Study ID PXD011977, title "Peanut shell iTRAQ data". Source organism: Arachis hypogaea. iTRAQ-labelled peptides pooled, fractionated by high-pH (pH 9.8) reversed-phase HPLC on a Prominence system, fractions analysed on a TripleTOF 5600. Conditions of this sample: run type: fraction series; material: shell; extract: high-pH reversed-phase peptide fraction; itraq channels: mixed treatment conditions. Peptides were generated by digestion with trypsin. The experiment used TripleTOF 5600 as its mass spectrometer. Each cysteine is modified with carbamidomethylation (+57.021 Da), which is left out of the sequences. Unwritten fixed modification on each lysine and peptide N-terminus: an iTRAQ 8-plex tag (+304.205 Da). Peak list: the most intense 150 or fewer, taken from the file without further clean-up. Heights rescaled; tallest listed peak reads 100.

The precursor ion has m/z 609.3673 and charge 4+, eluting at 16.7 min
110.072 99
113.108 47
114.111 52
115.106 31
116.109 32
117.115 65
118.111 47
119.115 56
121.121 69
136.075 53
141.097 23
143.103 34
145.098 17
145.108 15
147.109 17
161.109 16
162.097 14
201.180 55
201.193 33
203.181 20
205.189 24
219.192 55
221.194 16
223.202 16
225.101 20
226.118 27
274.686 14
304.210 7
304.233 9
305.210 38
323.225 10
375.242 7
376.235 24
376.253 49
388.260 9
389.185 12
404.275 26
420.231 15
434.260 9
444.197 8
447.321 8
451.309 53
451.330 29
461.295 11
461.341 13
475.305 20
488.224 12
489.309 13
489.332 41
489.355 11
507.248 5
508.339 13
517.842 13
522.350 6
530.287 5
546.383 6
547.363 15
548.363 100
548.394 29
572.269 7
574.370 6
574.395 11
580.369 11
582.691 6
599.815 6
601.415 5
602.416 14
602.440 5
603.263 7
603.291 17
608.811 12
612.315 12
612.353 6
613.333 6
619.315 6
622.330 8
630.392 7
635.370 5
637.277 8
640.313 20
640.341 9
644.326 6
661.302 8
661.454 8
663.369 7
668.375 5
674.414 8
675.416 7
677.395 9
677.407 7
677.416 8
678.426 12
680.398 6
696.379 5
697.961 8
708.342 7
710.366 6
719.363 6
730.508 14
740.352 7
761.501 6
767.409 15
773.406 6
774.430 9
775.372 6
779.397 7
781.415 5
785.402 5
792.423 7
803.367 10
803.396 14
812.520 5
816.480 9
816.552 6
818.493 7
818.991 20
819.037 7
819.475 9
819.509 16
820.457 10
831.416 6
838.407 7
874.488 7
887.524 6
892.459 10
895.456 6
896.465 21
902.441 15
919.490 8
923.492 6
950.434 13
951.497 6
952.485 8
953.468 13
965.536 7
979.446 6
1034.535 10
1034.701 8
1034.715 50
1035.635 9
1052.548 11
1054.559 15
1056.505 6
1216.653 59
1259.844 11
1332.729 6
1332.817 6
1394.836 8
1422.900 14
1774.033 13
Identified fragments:
- 451.309: y_1 +K
- 548.363: y_2 +P
- 274.686: y_2++
- 661.454: y_3 +I
- 376.253: b_1 +A
- 489.332: b_2 +I
- 602.416: b_3 +I
- 1034.715: b_4 +K
- 1259.844: b_6 +PQ
- 1422.900: b_7 +Y
- 818.991: b_9++ +VD
- 1774.033: b_10 +H
- 887.524: b_10++
- 461.341: a_2
- 110.072: Imm-H
- 136.075: Imm-Y
- 305.210: tag ion
- 113.108: reporter
- 114.111: reporter
- 115.106: reporter
- 116.109: reporter
- 117.115: reporter
- 118.111: reporter
- 119.115: reporter
- 121.121: reporter
Proposed peptide: AIIKPQYVDHIPK 99%
Modified residues: only the fixed ones
Molecular formula: C93[13C]21H188N27[15N]3O27
Monoisotopic mass: 2433.4876 Da
Precursor mass error: -19.5 ppm
Matched intensity: 40%
Bonds covered: 10 of 12
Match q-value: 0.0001
Measured neutral mass: 2433.440 Da